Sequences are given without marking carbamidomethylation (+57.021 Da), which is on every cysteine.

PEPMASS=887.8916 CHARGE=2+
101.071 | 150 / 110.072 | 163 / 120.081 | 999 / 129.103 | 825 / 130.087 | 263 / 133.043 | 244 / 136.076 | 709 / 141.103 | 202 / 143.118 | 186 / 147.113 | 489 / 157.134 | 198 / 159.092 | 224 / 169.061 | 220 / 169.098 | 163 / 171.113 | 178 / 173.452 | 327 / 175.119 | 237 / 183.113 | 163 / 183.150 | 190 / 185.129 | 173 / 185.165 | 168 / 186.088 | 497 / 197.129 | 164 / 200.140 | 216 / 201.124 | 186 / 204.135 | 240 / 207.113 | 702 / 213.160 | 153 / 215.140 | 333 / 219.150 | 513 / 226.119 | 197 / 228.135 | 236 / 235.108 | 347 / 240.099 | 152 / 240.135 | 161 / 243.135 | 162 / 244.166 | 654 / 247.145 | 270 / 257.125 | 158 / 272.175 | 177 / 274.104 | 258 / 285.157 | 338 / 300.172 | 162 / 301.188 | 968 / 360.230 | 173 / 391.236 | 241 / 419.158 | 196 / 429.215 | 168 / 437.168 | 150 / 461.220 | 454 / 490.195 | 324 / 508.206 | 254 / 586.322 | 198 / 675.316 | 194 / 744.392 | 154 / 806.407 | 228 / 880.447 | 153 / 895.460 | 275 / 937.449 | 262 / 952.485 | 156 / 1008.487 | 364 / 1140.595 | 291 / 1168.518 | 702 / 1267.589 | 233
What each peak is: 147.11: y1 +K, 244.17: y2 +P, 391.24: y3 +F, 806.41: y7, 937.45: y8 +M, 1008.49: y9 +A, 1168.52: y10 +C, 1267.59: y11 +V, 235.11: b2 +SF, 437.17: b4 +SD, 508.21: b5 +A, 129.10: y1-18, 130.09: y1-17, 419.16: b4-18, 490.20: b5-18, 207.11: a2, 274.10: SDA internal, 120.08: imm(F), 133.04: imm(C(cam))
ID: SFSDAVCAMTNAEFPK - confident
Mods: only the fixed ones
Elemental formula: C76H115N19O26S2
Calculated mass: 1773.7702 Da
Share of listed intensity explained: 41%
Measured neutral mass: 1773.769 Da
Order not shown by the fragments: S1-F2, S3-D4, T10-E13

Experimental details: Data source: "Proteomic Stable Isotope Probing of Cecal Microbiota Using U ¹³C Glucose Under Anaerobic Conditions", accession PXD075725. Recorded for this sample: organism: mouse cecal microbiota; treatment: 100% U-13C glucose labelling; medium: deoxygenated M9 medium with 0.3 g/L sodium thioglycolate; setting: anaerobic incubation. Cleavage enzyme: trypsin. Acquired on Orbitrap Fusion Lumos with HCD.